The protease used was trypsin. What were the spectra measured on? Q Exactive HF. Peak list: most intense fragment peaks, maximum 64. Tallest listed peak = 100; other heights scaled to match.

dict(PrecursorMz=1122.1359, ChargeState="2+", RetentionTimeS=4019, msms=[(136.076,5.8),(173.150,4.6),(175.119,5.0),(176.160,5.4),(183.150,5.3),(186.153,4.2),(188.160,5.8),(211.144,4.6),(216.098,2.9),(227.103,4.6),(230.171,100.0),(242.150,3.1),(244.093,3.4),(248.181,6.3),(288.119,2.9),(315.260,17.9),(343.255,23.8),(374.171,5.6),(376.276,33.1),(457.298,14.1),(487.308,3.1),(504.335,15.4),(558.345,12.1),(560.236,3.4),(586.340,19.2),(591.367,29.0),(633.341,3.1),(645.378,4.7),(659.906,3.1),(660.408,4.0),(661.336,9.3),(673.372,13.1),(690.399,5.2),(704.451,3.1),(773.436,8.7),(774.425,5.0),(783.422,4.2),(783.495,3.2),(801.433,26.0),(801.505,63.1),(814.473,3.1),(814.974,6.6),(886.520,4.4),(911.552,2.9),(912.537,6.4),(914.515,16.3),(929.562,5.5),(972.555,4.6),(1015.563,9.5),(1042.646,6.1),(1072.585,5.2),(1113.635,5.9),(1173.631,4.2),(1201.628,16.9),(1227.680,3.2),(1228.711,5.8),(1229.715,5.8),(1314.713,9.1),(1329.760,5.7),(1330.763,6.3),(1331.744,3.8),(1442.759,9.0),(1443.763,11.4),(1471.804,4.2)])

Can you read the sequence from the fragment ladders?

The precursor at m/z 1122.1359 with charge 2+ has a neutral mass of 2242.257 Da.

y series, reading in from the C-terminus, initial value water plus a proton (19.018):
y1 376.276: +357.258 = K(+229.16)
y2 504.335: +128.059 = Q
y3 591.367: +87.032 = S
y4 704.451: +113.084 = L/I
y5 801.505: +97.054 = P
y6 929.562: +128.057 = Q
y7 1042.646: +113.084 = L/I
y(n) 1228.711: +186.065 = a gap consistent with W, or A + D, or E + G
y(n) 1329.760: +101.049 = T
Step from the last y ion to MH+: 913.50 = a gap that this step does not resolve

b series from the N-terminal end, starting value H+ (1.007):
b1 343.255: +342.248 = L/I with the terminal +229.16
b2 457.298: +114.043 = N
b3 586.340: +129.042 = E
b4 673.372: +87.032 = S
b5 801.433: +128.061 = Q
b6 914.515: +113.082 = L/I
b7 1015.563: +101.048 = T
b8 1072.585: +57.022 = G
b9 1201.628: +129.043 = E
b10 1314.713: +113.085 = L/I
b11 1442.759: +128.046 = Q

Assigned peptide (tmt)-INESQLTGELQPLSQK(tmt), theoretical mass 2242.257 Da. The steps do not tell L from I, so the letters chosen there are not shown by the ladders.

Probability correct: 99%
Ion assignments:
  183.150 int(PL-28)
  211.144 int(PL)
  216.098 int(SQ)
  230.171 tag ion
  242.150 int(QL)
  244.093 int(NE)
  288.119 int(TGE)
  315.260 a1
  343.255 b1
  376.276 y1
  457.298 b2
  487.308 y2-17
  504.335 y2
  558.345 a3
  586.340 b3
  591.367 y3
  645.378 a4
  673.372 b4
  704.451 y4
  773.436 a5
  783.422 b5-18
  783.495 y5-18
  801.433 b5
  801.505 y5
  886.520 a6
  911.552 y6-18
  912.537 y6-17
  914.515 b6
  929.562 y6
  1015.563 b7
  1042.646 y7
  1072.585 b8
  1173.631 a9
  1201.628 b9
  1228.711 y9
  1229.715 y9 iso1
  1314.713 b10
  1329.760 y10
  1330.763 y10 iso1
  1442.759 b11
  1443.763 b11 iso1